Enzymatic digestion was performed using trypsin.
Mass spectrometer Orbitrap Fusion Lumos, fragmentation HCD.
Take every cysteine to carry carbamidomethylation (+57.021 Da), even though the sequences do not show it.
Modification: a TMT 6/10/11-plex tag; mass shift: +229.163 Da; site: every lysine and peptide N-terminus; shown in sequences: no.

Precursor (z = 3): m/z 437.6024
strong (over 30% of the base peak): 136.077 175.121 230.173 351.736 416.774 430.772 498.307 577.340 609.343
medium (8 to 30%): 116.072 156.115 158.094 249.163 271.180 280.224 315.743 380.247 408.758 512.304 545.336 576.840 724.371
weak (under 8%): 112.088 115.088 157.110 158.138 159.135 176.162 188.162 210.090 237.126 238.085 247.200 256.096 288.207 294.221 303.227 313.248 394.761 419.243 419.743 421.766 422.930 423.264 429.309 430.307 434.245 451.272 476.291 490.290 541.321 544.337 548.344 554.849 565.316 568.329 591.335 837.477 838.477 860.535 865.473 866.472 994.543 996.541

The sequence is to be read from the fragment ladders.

For precursor m/z 437.6024 and charge 3+: neutral mass 1309.785 Da.

y ions in order from the C-terminus, measured from water plus a proton (19.018):
y1 175.121: +156.103 = R
y2 288.207: +113.086 = L/I
y3 451.272: +163.065 = Y
y5 609.343: +158.071 = a gap that fits A + S, or G + T (order open)
y6 724.371: +115.028 = D
MH+ - last y ion: 586.42 = K(+229.16) with the terminal +229.16

That gives KD[gap 158.071]YLR; these steps do not settle the rest. I and L are not distinguished.

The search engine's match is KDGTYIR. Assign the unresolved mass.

GT accounts for the 158.071 gap (calc. 158.069).
Its calculated mass is 1309.776 Da, and the precursor gives 1309.785.

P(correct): 99%
Peak assignments: y1 +R 175.121; y2 +I 288.207; y3 +Y 451.272; y5 +GT 609.343; y6 +D 724.371; b1++ +K 294.221; b2++ +D 351.736; b3++ +G 380.247; b4 +T 860.535; b4++ 430.772; b5++ +Y 512.304; y1-H2O 157.110; y1-NH3 158.094; y2-NH3 271.180; y3-NH3 434.245; y5-H2O 591.335; b4-H2O++ 421.766; Imm-R-NH3 112.088; Imm-Y 136.077; whole tag 230.173